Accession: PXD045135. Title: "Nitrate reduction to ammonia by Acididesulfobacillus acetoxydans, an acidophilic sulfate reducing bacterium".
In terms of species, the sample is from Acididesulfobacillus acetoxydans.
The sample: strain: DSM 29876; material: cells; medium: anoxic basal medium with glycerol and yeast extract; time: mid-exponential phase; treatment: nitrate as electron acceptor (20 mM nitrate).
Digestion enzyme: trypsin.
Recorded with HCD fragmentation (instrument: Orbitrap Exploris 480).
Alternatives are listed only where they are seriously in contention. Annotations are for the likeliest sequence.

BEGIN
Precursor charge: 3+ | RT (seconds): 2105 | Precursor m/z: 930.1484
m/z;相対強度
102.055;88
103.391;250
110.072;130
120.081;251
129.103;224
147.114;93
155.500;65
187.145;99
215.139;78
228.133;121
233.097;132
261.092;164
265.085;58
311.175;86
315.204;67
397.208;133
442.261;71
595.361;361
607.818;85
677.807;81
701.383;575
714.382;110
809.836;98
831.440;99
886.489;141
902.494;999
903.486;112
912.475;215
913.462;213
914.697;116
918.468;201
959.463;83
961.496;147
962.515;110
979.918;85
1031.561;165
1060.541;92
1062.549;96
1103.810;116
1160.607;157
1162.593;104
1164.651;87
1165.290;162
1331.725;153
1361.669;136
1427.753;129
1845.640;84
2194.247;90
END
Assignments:
- y(7), 831.440
- y(8), 918.468
- y(9), 1031.561
- y(10), 1160.607
- y(13), 1427.753
- y(13)++, 714.382
- b(2), 215.139
- b(12)++, 607.818
- b(13), 1361.669
- a(2), 187.145
- Imm-E, 102.055
What it could be:
1. TLADISKDLGEAM(ox)PGLEISTIAENQR [high, 90%]
PTMs: oxidation on M13 | Precursor mass error: +9.8 ppm | Backbone bonds with an ion: 7 of 25 | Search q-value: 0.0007 | Source protein: Pyridoxal 5'-phosphate synthase subunit PdxS (pdxS, A0A8S0XAI0) | Residues the ladder does not order: T1-L2, A3-A12, P14-L16, T20-R26